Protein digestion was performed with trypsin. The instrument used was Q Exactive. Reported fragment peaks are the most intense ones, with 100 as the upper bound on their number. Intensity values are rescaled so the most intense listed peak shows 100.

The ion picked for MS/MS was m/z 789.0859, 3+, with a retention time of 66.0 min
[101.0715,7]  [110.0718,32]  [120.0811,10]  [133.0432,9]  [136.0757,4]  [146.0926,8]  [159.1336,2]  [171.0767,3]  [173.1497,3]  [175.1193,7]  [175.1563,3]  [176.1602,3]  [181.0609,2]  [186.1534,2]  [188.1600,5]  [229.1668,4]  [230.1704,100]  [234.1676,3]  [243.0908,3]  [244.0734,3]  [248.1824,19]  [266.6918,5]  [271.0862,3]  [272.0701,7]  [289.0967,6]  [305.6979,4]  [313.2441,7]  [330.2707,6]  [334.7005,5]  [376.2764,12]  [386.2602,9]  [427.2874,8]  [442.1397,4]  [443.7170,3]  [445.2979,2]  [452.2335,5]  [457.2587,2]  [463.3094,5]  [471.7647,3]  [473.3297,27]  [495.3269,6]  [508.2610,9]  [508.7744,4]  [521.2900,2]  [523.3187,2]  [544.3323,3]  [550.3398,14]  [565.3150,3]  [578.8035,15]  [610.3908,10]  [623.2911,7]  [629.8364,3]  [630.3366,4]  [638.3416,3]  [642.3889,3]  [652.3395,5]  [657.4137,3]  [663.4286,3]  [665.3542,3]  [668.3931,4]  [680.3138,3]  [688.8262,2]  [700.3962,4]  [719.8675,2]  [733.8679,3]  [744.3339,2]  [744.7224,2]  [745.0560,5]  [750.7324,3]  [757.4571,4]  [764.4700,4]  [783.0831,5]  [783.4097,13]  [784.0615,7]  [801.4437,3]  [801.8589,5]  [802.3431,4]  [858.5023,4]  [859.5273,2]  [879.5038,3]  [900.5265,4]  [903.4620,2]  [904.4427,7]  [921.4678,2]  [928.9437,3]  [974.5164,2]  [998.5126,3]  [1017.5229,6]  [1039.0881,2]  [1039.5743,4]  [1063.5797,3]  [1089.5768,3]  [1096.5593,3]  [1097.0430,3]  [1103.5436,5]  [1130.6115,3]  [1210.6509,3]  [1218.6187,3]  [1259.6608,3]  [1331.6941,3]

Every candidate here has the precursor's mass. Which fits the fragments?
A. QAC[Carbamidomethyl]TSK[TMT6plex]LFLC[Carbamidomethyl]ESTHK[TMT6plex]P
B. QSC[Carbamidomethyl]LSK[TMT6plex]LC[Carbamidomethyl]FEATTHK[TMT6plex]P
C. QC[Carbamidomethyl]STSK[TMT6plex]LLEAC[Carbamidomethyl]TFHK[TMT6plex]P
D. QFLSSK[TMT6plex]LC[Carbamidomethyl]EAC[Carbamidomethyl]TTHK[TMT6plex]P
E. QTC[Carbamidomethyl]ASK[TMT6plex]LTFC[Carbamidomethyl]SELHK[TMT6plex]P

C, QC[Carbamidomethyl]STSK[TMT6plex]LLEAC[Carbamidomethyl]TFHK[TMT6plex]P. Matched ions (b and y): 4 for A, 3 for B, 11 for C, 3 for D and 3 for E.

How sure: confident, 99%
Identified fragments:
101.0715	a1
110.0718	imm(H)
120.0811	imm(F)
133.0432	imm(C(cam))
230.1704	tag ion
271.0862	b2-18
272.0701	b2-17
289.0967	b2
305.6979	y3(2+)
452.2335	b6-18(2+)
473.3297	y2
508.7744	b7-18(2+)
565.3150	b8-18(2+)
610.3908	y3
629.8364	b9-18(2+)
630.3366	b9-17(2+)
642.3889	internal-FHK[TMT6plex]
665.3542	b10-18(2+)
757.4571	y4
783.0831	precursor-18(3+)
783.4097	precursor-17(3+)
858.5023	y5
903.4620	b6-18
904.4427	b6-17
921.4678	b6
1017.5229	b7-17
1039.0881	y14(2+)
1089.5768	y7
1130.6115	b8-17
1218.6187	y8
1259.6608	b9-17
1331.6941	y9